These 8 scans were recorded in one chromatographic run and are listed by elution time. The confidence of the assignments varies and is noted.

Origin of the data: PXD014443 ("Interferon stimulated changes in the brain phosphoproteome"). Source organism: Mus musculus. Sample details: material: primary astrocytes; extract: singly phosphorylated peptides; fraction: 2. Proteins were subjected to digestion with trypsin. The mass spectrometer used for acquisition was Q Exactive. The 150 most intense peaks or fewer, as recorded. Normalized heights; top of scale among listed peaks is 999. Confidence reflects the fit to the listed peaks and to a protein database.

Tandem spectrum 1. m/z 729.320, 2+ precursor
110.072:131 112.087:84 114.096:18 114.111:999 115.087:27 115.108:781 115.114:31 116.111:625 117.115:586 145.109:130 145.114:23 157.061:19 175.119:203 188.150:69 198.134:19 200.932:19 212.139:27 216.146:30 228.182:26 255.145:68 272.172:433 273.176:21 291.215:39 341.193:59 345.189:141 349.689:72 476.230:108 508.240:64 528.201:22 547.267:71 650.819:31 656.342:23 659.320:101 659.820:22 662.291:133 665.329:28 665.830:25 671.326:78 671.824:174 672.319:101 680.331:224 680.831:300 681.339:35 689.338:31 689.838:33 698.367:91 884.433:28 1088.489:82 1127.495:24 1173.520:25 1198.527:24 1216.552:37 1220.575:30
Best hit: [+144.1021]-AEMADSNRS[+79.9663]PR
Estimated probability: 95%
Lower-ranked matches: none in contention
Modifications: an iTRAQ 4-plex tag on the N-terminus and phosphorylation on S9
Molecular formula: C51[13C]3H93N19[15N]O23PS
Theoretical neutral mass: 1456.6252 Da
Cleavages seen: 7 of 10
Source protein: DNA (cytosine-5)-methyltransferase 1 (Dnmt1, P13864)
Marked peaks: 114.111 tag reporter, 115.108 tag reporter, 116.111 tag reporter, 117.115 tag reporter, 272.172 y2, 680.831 precursor-H3PO4++ isotope, 680.331 precursor-H3PO4++, 175.119 y1, 345.189 b2, 662.291 b5, 145.109 tag ion, 476.230 b3, 698.367 y6-H3PO4, 112.087 Imm-R-NH3, 1088.489 b9-H3PO4, 349.689 y6-H3PO4++, 547.267 b4, 188.150 a1, 255.145 y2-NH3, 508.240 y9-H3PO4++, 341.193 y3-H3PO4, 681.339 precursor-H3PO4++ 2nd isotope, 115.114 tag reporter, 216.146 b1, 884.433 y8-H3PO4, 273.176 y2 isotope

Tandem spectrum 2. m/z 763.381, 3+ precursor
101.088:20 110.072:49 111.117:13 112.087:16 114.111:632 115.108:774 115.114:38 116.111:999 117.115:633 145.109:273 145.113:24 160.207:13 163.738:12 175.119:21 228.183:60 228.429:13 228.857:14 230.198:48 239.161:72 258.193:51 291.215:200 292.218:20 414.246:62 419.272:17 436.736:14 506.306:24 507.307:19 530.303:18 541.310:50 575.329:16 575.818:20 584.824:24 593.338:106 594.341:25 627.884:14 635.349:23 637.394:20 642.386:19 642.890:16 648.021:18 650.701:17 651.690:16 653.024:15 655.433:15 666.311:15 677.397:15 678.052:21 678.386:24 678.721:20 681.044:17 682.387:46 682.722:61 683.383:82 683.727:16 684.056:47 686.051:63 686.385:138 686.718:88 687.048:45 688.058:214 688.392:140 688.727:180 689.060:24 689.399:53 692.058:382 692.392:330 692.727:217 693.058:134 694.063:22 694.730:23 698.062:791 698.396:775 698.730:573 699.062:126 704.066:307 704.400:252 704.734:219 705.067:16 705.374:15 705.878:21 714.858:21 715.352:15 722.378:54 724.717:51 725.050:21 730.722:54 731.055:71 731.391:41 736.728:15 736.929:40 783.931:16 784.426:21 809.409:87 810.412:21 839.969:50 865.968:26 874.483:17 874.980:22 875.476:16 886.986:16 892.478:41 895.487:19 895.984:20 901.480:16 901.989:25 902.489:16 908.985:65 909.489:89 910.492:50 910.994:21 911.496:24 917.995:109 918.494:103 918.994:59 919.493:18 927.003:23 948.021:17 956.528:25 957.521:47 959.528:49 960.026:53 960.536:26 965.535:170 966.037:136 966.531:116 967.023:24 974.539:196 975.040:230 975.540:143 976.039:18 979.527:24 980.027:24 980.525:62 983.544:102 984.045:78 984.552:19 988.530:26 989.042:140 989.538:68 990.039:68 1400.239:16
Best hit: [+144.1021]-LSS[+79.9663]LRAS[+79.9663]TSK[+144.1021]SESSQK[+144.1021]
Estimated probability: 55%
Lower-ranked matches: [+144.1021]-LS[+79.9663]SLRAS[+79.9663]TSK[+144.1021]SESSQK[+144.1021] 15%; [+144.1021]-LSS[+79.9663]LRASTS[+79.9663]K[+144.1021]SESSQK[+144.1021] 15%; [+144.1021]-LSS[+79.9663]LRAST[+79.9663]SK[+144.1021]SESSQK[+144.1021] 5%
The peaks do not settle the modification site.
Source protein: Small ribosomal subunit protein eS6 (Rps6, P62754)
Marked peaks, taking the likeliest candidate: 116.111 tag reporter, 115.108 tag reporter, 117.115 tag reporter, 114.111 tag reporter, 145.109 tag ion, 291.215 y1, 593.338 y4, 809.409 y6, 731.055 precursor-H3PO4+++ isotope, 414.246 b3-H3PO4, 722.378 y5, 730.722 precursor-H3PO4+++, 258.193 b1, 541.310 y7++, 839.969 y13-H3PO4++, 230.198 a1, 731.391 precursor-H3PO4+++ 2nd isotope, 115.114 tag reporter, 594.341 y4 isotope, 506.306 y3, 584.824 y8++, 635.349 y9++, 705.878 y11-H3PO4++ isotope, 810.412 y6 isotope, 292.218 y1 isotope, 575.818 y8-H2O++, 419.272 y2, 112.087 Imm-R-NH3, 575.329 y4-H2O, 705.374 y11-H3PO4++

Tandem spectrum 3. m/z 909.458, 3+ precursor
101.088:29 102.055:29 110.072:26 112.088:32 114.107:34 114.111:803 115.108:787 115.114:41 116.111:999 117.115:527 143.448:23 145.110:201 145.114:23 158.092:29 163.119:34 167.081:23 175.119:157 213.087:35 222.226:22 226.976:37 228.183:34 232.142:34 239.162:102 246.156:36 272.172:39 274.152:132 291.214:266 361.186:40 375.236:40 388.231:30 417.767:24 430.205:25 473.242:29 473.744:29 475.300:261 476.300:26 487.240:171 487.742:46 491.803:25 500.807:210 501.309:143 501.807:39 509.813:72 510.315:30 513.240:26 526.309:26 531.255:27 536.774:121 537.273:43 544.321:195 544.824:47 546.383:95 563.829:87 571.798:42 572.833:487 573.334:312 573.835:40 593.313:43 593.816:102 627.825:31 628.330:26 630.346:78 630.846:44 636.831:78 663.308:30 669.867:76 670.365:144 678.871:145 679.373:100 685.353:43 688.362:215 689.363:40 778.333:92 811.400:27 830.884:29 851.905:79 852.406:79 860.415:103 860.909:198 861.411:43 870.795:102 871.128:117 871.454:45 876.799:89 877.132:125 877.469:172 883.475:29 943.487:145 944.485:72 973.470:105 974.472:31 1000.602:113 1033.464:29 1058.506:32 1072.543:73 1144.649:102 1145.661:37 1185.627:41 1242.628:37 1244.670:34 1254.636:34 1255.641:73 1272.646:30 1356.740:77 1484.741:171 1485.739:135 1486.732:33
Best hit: [+144.1021]-SPERTEEVLSPDGSPSK[+144.1021]S[+79.9663]PSK[+144.1021]
Estimated probability: 80%
Lower-ranked matches: [+144.1021]-SPERTEEVLSPDGSPS[+79.9663]K[+144.1021]SPSK[+144.1021] 10%
The peaks do not settle the modification site.
Source protein: Gamma-adducin (Add3, Q9QYB5)
Marked peaks, taking the likeliest candidate: 116.111 tag reporter, 114.111 tag reporter, 115.108 tag reporter, 117.115 tag reporter, 572.833 y9-H3PO4++, 573.334 y9-H3PO4++ isotope, 291.214 y1, 475.300 y3, 500.807 y7-H3PO4++, 145.110 tag ion, 544.321 y4-H3PO4, 877.469 precursor-H3PO4+++ 2nd isotope, 487.240 b7++, 1484.741 b12, 678.871 y11-H3PO4++, 501.309 y7-H3PO4++ isotope, 1485.739 b12 isotope, 877.132 precursor-H3PO4+++ isotope, 536.774 b8++, 1000.602 y7-H3PO4, 973.470 b7, 1144.649 y9-H3PO4, 679.373 y11-H3PO4++ isotope, 876.799 precursor-H3PO4+++, 630.346 y10-H3PO4++, 636.831 b10++, 1356.740 y11-H3PO4, 1072.543 b8, 1255.641 b10-NH3, 487.742 b7++ isotope, 630.846 y10-H3PO4++ isotope, 593.313 b9++, 537.273 b8++ isotope, 685.353 b11++, 1185.627 b9, 115.114 tag reporter, 573.835 y9-H3PO4++ 2nd isotope, 501.807 y7-H3PO4++ 2nd isotope, 1242.628 y9, 1145.661 y9-H3PO4 isotope, 213.087 int PD, 114.107 tag reporter, 1254.636 b10-H2O, 232.142 b1, 1486.732 b12 2nd isotope, 112.088 Imm-R-NH3, 974.472 b7 isotope, 627.825 b10-H2O++, 1272.646 b10, 102.055 Imm-E, 476.300 y3 isotope, 628.330 b10-H2O++ isotope

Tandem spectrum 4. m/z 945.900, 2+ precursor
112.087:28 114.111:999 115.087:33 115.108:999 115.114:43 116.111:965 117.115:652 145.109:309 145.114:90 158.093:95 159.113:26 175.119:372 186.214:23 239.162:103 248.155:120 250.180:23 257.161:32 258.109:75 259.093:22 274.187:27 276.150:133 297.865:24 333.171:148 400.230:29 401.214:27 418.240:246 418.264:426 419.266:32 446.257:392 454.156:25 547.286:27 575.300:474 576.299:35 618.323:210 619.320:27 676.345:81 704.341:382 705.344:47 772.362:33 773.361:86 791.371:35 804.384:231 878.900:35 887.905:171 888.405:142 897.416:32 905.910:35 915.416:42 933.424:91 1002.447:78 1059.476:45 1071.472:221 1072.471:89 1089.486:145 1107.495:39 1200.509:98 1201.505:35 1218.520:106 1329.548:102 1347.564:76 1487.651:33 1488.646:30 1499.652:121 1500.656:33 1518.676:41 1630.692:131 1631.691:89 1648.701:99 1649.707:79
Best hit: [+144.1021]-MGLEESS[+79.9663]EGEAEGSVR
Estimated probability: 98%
Lower-ranked matches: none in contention
Modifications: an iTRAQ 4-plex tag on the N-terminus and phosphorylation on S7
Molecular formula: C69[13C]3H120N20[15N]O34PS
Theoretical neutral mass: 1889.7836 Da
Cleavages seen: 13 of 15
Source protein: HIRA-interacting protein 3 (Hirip3, Q8BLH7)
Marked peaks: 114.111 tag reporter, 115.108 tag reporter, 116.111 tag reporter, 117.115 tag reporter, 575.300 b4, 418.264 a3, 446.257 b3, 704.341 b5, 175.119 y1, 145.109 tag ion, 418.240 y4, 804.384 y8, 618.323 y6, 333.171 b2, 1089.486 y11-H3PO4, 276.150 b1, 248.155 a1, 1218.520 y12-H3PO4, 158.093 y1-NH3, 933.424 y9, 773.361 b6-H2O, 676.345 a5, 1002.447 y10-H3PO4, 1347.564 y13-H3PO4, 258.109 int GEA, 705.344 b5 isotope, 115.114 tag reporter, 915.416 y9-H2O, 791.371 b6, 576.299 b4 isotope, 257.161 y2-NH3, 419.266 a3 isotope, 400.230 y4-H2O, 112.087 Imm-R-NH3, 274.187 y2, 547.286 y5, 401.214 y4-NH3, 619.320 y6 isotope, 259.093 int EE

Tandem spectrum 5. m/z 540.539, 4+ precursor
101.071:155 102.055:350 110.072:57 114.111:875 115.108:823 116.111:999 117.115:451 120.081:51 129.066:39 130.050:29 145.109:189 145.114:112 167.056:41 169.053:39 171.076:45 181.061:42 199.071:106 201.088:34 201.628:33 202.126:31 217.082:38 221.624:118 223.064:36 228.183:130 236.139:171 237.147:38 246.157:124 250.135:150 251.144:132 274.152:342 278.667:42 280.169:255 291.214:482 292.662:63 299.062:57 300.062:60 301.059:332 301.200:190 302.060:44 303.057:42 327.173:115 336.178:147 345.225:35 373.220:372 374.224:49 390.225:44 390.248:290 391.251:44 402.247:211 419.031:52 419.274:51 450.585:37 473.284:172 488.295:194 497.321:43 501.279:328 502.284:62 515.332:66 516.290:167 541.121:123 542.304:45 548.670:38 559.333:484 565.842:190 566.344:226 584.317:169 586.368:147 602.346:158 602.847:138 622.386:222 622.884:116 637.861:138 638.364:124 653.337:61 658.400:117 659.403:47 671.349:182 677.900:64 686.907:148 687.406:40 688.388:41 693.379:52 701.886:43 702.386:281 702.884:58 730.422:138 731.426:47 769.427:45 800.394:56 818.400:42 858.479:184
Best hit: [+144.1021]-EVQTSELK[+144.1021]AEVAS[+79.9663]QK[+144.1021]
Estimated probability: 99%
Lower-ranked matches: none in contention
Modifications: an iTRAQ 4-plex tag on the N-terminus, an iTRAQ 4-plex tag on K8, phosphorylation on S13 and an iTRAQ 4-plex tag on K15
Molecular formula: C81[13C]9H156N22[15N]3O33P
Theoretical neutral mass: 2158.1248 Da
Cleavages seen: 9 of 14
Source protein: Band 4.1-like protein 2 (Epb41l2, O70318)
Marked peaks: 116.111 tag reporter, 114.111 tag reporter, 115.108 tag reporter, 559.333 y4-H3PO4, 291.214 y1, 117.115 tag reporter, 373.220 b2, 102.055 Imm-E, 274.152 b1, 501.279 b3, 702.386 b10++, 280.169 y4-H3PO4++, 566.344 y8-H3PO4++ isotope, 622.386 y9-H3PO4++, 402.247 y2-NH3, 488.295 y3-H3PO4, 565.842 y8-H3PO4++, 145.109 tag ion, 858.479 y7-H3PO4, 671.349 b5-H2O, 473.284 a3, 584.317 b4-H2O, 602.346 b8++, 101.071 Imm-Q, 686.907 y10-H3PO4++, 586.368 int ELK[+144.1021]A, 602.847 b8++ isotope, 730.422 y11-H3PO4++, 637.861 b9++, 246.157 a1, 638.364 b9++ isotope, 658.400 y5-H3PO4, 622.884 y9-H3PO4++ isotope, 199.071 int SE-H2O, 515.332 int ELK[+144.1021], 502.284 b3 isotope, 702.884 b10++ isotope, 800.394 b6-H2O, 693.379 b10-H2O++, 419.274 y2, 374.224 b2 isotope, 659.403 y5-H3PO4 isotope, 497.321 int ELK[+144.1021]-H2O, 818.400 b6, 687.406 y10-H3PO4++ isotope, 217.082 int SE, 345.225 a2, 201.088 int AE, 201.628 y2-NH3++

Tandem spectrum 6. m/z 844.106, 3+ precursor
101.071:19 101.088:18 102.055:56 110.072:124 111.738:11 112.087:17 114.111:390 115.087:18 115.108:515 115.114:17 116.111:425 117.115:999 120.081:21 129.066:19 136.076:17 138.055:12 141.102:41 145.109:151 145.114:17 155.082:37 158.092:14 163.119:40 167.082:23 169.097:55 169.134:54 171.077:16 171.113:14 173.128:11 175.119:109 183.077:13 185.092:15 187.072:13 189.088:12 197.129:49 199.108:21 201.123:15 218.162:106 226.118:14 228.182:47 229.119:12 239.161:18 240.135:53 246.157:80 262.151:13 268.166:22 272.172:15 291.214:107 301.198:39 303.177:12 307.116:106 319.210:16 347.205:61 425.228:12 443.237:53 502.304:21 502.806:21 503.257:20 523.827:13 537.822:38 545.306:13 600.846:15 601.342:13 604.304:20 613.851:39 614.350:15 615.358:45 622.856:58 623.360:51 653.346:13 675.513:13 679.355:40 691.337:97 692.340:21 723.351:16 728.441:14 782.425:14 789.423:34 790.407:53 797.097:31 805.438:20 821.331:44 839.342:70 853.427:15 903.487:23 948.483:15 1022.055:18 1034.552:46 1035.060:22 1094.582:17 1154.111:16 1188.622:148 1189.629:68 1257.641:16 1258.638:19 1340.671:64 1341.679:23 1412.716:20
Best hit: [+144.1021]-TTPTVSK[+144.1021]ATS[+79.9663]PSTLVSTGPSSR
Estimated probability: 90%
Lower-ranked matches: [+144.1021]-TTPTVSK[+144.1021]AT[+79.9663]SPSTLVSTGPSSR 5%
The peaks do not settle the modification site.
Modifications: an iTRAQ 4-plex tag on the N-terminus, an iTRAQ 4-plex tag on K7 and phosphorylation on S10
Molecular formula: C98[13C]6H181N28[15N]2O40P
Theoretical neutral mass: 2529.2931 Da
Cleavages seen: 13 of 21
Source protein: Microtubule-associated protein 4 (Map4, P27546)
Marked peaks, taking the likeliest candidate: 117.115 tag reporter, 115.108 tag reporter, 116.111 tag reporter, 114.111 tag reporter, 145.109 tag ion, 1188.622 y12, 175.119 y1, 218.162 a1, 691.337 y7, 246.157 b1, 1189.629 y12 isotope, 347.205 b2, 622.856 b10-H3PO4++, 790.407 y8, 623.360 b10-H3PO4++ isotope, 537.822 b8++, 903.487 y9, 502.304 b7++, 502.806 b7++ isotope, 692.340 y7 isotope, 503.257 y5, 604.304 y6, 1258.638 y13-H3PO4 isotope, 115.114 tag reporter, 112.087 Imm-R-NH3, 319.210 a2, 1257.641 y13-H3PO4, 728.441 int PTVSK[+144.1021]A, 158.092 y1-NH3, 262.151 y2, 545.306 b4

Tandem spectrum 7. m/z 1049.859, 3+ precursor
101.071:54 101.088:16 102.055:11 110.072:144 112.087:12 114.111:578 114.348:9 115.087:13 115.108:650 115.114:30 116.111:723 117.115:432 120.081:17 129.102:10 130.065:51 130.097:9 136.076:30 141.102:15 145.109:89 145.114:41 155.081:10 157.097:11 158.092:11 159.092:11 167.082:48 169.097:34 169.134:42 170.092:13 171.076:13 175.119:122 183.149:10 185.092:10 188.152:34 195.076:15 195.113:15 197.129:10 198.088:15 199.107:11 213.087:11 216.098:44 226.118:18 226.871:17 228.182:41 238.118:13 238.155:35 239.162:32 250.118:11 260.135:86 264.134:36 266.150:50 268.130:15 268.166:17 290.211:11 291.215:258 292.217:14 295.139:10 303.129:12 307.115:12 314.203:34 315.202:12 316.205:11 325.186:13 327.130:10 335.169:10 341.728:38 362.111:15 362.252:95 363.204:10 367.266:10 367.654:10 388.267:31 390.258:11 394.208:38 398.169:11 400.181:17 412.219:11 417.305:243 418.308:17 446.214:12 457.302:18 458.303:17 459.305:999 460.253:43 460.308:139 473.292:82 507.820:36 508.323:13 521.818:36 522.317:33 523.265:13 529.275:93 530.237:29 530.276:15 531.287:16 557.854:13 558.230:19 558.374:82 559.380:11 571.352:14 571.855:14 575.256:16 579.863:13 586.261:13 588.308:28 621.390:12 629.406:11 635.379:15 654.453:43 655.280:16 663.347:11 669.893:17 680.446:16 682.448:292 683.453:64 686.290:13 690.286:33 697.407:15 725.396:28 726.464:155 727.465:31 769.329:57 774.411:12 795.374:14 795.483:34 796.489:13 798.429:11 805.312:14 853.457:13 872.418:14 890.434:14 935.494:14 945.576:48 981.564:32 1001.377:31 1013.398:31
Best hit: [+144.1021]-K[+144.1021]PPAPPS[+79.9663]PVQSQSPSTNWS[+79.9663]PAVPAK[+144.1021]
Estimated probability: 85%
Lower-ranked matches: [+144.1021]-K[+144.1021]PPAPPS[+79.9663]PVQSQS[+79.9663]PSTNWSPAVPAK[+144.1021] 5%
The peaks do not settle the modification site.
Modifications: an iTRAQ 4-plex tag on the N-terminus, an iTRAQ 4-plex tag on K1, phosphorylation on S7, phosphorylation on S19 and an iTRAQ 4-plex tag on K25
Molecular formula: C127[13C]9H217N34[15N]3O44P2
Theoretical neutral mass: 3146.5568 Da
Cleavages seen: 9 of 24
Source protein: Serine/arginine repetitive matrix protein 1 (Srrm1, Q52KI8)
Marked peaks, taking the likeliest candidate: 459.305 y3, 116.111 tag reporter, 115.108 tag reporter, 114.111 tag reporter, 117.115 tag reporter, 682.448 b4, 291.215 y1, 417.305 b1, 726.464 y6, 460.308 y3 isotope, 362.252 y2, 145.109 tag ion, 558.374 y4, 473.292 b7-H3PO4++, 683.453 b4 isotope, 101.071 Imm-Q, 266.150 int PPA, 167.082 int SP-H2O, 945.576 b7-H3PO4, 216.098 int QS, 460.253 int PPAPP, 654.453 a4, 169.134 int PV-CO, 341.728 b4++, 521.818 b8-H3PO4++, 169.097 int PA, 795.483 y7-H3PO4, 522.317 b8-H3PO4++ isotope, 981.564 y8-H3PO4, 727.465 y6 isotope, 115.114 tag reporter, 558.230 int PPS[+79.9663]PV, 418.308 b1 isotope, 400.181 int SQSP, 268.166 int PAV, 362.111 int PPS[+79.9663], 635.379 b10-H3PO4++, 195.113 int PP, 141.102 int PA-CO, 198.088 int QS-H2O, 292.217 y1 isotope, 571.855 b9-H3PO4++ isotope, 571.352 b9-H3PO4++, 686.290 int PPS[+79.9663]PVQ, 796.489 y7-H3PO4 isotope, 586.261 int PSTNW, 325.186 int PVQ, 303.129 int SQS, 412.219 int PVQS, 390.258 b5++, 157.097 int SP-CO, 559.380 y4 isotope, 629.406 y5, 159.092 Imm-W, 363.204 int PPAP, 197.129 int PV, 185.092 int SP

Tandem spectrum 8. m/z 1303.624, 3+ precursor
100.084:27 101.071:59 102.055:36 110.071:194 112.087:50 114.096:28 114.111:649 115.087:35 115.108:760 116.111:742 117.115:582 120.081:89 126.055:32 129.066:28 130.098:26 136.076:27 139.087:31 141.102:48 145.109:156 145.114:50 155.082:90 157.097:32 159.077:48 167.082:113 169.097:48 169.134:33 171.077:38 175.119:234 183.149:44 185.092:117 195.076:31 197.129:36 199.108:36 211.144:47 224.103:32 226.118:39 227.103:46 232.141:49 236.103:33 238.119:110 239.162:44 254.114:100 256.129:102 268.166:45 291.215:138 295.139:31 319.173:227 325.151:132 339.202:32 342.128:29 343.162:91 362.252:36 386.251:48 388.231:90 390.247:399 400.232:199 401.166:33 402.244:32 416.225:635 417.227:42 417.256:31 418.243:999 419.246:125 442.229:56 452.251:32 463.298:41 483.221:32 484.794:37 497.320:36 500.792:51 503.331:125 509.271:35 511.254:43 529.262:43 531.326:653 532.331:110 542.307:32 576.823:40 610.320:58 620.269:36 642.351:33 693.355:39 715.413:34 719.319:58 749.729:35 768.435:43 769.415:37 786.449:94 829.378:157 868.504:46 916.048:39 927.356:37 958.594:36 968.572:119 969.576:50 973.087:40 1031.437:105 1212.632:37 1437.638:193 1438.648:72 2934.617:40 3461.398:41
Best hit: [+144.1021]-SSVLPSALTTSAPSSAVSVVSSVDPTHASDTGGES[+79.9663]PGSR
Estimated probability: 80%
Lower-ranked matches: [+144.1021]-SSVLPSALTTSAPSSAVSVVSSVDPTHASDT[+79.9663]GGESPGSR 5%
The peaks do not settle the modification site.
Source protein: Lipopolysaccharide-responsive and beige-like anchor protein (Lrba, Q9ESE1)
Marked peaks, taking the likeliest candidate: 418.243 b3, 115.108 tag reporter, 116.111 tag reporter, 531.326 b4, 114.111 tag reporter, 416.225 y4, 117.115 tag reporter, 390.247 a3, 175.119 y1, 319.173 b2, 400.232 b3-H2O, 110.071 Imm-H, 1437.638 y15-H3PO4, 829.378 y9-H3PO4, 145.109 tag ion, 503.331 a4, 419.246 b3 isotope, 185.092 int PS, 167.082 int PS-H2O, 532.331 b4 isotope, 238.119 int PSA-H2O, 1031.437 y11-H3PO4, 256.129 int PSA, 786.449 b7, 343.162 int SAPS, 155.082 int PG, 1438.648 y15-H3PO4 isotope, 719.319 y15-H3PO4++, 442.229 int PSSAV, 112.087 Imm-R-NH3, 232.141 b1, 159.077 int SA, 141.102 int AP-CO, 169.097 int AP, 211.144 int LP, 183.149 int LP-CO, 768.435 b7-H2O, 529.262 int PSSAVS, 417.227 y4 isotope, 927.356 y9, 102.055 Imm-E, 620.269 y13-H3PO4++, 199.108 int PT, 715.413 b6, 157.097 int PS-CO